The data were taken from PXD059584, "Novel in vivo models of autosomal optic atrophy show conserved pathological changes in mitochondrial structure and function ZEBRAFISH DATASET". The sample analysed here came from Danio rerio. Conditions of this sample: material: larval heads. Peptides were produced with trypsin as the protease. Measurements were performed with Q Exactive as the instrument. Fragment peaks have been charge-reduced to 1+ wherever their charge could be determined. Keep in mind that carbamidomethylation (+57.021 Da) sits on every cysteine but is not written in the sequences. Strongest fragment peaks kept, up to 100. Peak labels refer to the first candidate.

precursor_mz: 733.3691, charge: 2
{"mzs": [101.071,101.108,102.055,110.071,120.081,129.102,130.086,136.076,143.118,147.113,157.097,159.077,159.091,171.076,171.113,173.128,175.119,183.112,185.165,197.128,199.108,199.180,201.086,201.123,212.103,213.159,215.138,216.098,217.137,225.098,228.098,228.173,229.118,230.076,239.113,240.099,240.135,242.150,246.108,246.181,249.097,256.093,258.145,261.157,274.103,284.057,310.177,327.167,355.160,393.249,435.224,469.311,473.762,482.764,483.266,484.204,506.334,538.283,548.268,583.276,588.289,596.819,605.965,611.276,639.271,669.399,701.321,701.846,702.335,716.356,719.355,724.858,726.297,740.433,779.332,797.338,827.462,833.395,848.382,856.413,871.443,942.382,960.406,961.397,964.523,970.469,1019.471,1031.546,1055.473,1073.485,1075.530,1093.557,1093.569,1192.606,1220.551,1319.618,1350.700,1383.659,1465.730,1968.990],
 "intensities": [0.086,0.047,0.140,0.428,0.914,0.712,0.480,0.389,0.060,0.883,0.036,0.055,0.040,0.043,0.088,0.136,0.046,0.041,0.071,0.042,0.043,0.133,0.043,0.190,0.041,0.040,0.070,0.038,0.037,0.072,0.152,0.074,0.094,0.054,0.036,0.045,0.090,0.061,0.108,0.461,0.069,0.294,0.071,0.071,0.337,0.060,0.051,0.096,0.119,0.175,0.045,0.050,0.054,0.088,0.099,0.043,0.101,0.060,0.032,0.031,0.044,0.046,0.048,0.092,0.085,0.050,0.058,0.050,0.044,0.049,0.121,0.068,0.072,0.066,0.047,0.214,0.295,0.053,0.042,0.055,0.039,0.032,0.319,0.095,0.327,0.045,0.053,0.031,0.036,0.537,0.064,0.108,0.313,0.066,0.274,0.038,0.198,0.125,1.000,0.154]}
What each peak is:
* 147.113 = y1
* 246.181 = y2
* 393.249 = y3
* 506.334 = y4
* 669.399 = y5
* 740.433 = y6
* 827.462 = y7
* 964.523 = y8
* 482.764 = y8 2+
* 1093.569 = y9
* 596.819 = y10 2+
* 1350.700 = y12
* 274.103 = b3
* 639.271 = b6
* 726.297 = b7
* 797.338 = b8
* 960.406 = b9
* 1073.485 = b10
* 1220.551 = b11
* 1319.618 = b12
* 129.102 = y1-H2O
* 130.086 = y1-NH3
* 473.762 = y8-H2O 2+
* 538.283 = y9-H2O 2+
* 256.093 = b3-H2O
* 355.160 = b4-H2O
* 484.204 = b5-H2O
* 779.332 = b8-H2O
* 942.382 = b9-H2O
* 1055.473 = b10-H2O
* 246.108 = a3
* 611.276 = a6
* 724.858 = parent-NH3 2+
* 1465.730 = parent
* 159.077 = int GT
* 173.128 = int TV-CO
* 183.112 = int TV-H2O
* 201.123 = int TV
* 225.098 = int HS
* 229.118 = int VE
* 240.135 = int GTV-H2O
* 258.145 = int GTV
* 261.157 = int LF
* 435.224 = int SAYL
* 101.108 = Imm-K
* 102.055 = Imm-E
* 110.071 = Imm-H
* 120.081 = Imm-F
* 136.076 = Imm-Y
* 483.266 = y8 2+ 13C
Leading candidate: DGTVEHSAYLFVK (99%)
Mods: none; Intensity explained: 78%; Backbone bonds with an ion: 11 of 12; Species: Danio rerio; Order not shown by the fragments: G2-T3